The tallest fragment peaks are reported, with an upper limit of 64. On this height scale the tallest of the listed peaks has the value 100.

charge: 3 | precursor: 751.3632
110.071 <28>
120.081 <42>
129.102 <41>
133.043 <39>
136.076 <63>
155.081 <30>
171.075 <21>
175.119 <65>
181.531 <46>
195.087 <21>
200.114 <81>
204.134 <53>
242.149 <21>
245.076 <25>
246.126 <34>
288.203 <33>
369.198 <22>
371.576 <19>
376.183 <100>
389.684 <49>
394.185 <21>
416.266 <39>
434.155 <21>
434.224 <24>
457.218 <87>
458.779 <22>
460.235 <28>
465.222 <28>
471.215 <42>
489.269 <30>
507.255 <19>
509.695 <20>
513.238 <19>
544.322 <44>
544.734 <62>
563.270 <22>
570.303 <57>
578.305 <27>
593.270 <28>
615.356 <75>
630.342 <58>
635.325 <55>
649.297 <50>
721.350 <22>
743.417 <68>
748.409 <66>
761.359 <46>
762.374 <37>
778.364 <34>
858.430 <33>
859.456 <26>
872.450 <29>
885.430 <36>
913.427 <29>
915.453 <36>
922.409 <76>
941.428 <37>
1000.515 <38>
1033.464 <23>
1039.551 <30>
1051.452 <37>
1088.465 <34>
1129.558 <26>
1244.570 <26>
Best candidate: GHQAALGLMEDEQEQAQQLR
Est. probability: 0.99
Modified residues: none | Monoisotopic mass: 2251.0651 Da | Explained intensity: 30% | Order not shown by the fragments: G1-H2, Q3-A4, M9-E10
Marked peaks: 110.07 = imm(H), 175.12 = y1, 195.09 = b2, 242.15 = internal ALG, 288.20 = y2, 394.19 = b4, 416.27 = y3, 465.22 = b5, 544.32 = y4, 578.31 = b6, 615.36 = y5, 635.33 = b7, 743.42 = y6, 748.41 = b8, 872.45 = y7, 885.43 = y15-H2O++, 1000.52 = y8, 1129.56 = y9, 1244.57 = y10

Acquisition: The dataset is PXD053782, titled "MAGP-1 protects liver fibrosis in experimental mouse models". Source species: Mus musculus. Sample details: material: liver extracellular matrix scaffold; genotype: wild type (Mfap2+/+ littermate); treatment: carbon tetrachloride (CCl4) injection; time: 8 weeks of CCl4; extract: decellularized insoluble matrix, in-solution digest. Protein cleavage by trypsin. Fragmentation by HCD; spectra measured on LTQ Orbitrap Elite.